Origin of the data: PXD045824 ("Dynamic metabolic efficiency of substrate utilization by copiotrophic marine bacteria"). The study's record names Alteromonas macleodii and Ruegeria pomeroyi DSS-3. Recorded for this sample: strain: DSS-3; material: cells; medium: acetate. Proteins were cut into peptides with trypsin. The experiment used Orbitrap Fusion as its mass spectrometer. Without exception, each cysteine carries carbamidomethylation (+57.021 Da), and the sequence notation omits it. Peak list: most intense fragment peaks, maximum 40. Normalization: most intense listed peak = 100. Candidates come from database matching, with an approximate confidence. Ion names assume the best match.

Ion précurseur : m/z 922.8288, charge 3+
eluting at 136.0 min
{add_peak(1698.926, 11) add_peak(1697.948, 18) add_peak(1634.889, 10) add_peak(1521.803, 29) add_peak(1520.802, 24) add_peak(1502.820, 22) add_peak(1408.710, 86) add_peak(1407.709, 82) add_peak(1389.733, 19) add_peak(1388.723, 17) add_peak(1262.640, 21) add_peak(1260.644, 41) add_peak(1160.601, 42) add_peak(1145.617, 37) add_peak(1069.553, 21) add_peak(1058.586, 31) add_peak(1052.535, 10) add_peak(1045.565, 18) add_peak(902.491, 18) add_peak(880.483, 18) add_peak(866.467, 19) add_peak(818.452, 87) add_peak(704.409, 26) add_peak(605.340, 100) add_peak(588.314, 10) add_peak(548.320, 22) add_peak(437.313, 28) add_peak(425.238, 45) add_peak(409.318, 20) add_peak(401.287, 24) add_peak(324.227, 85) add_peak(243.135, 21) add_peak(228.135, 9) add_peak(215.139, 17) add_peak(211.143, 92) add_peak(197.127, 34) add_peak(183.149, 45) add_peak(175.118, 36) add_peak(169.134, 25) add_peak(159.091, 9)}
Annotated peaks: 175.118 = y1; 215.139 = a2; 243.135 = b2; 425.238 = int. PVLD; 548.320 = y4; 588.314 = y5-NH3; 605.340 = y5; 704.409 = y6; 818.452 = y7; 1045.565 = y9; 1052.535 = b10-NH3; 1069.553 = b10; 1160.601 = y10; 1388.723 = y12; 1389.733 = y12 13C; 1697.948 = y15
Ranked matches:
- ELIDNGVTNIPVLDIDNINVGPYIR (90%)
Modifications: none | Precursor mass error: +1.7 ppm | Bonds covered: 10 of 24 | Source protein: DNA-directed RNA polymerase subunit beta (rpoB, Q5LMQ5) | Observed mass: 2765.465 Da | Residues whose order the peaks leave open: E1-L2, I3-I10, P11-L13, D14-I15, N17-I18, P22-I24
Likely co-fragmented peptide: LPLIFDSGVESGLDILR/2 at m/z 922.51, with 211.143 = b2; 324.227 = b3; 401.287 = y3; 437.313 = b4; 902.491 = y8; 1058.586 = y10; 1145.617 = y11; 1260.644 = y12; 1407.709 = y13; 1520.802 = y14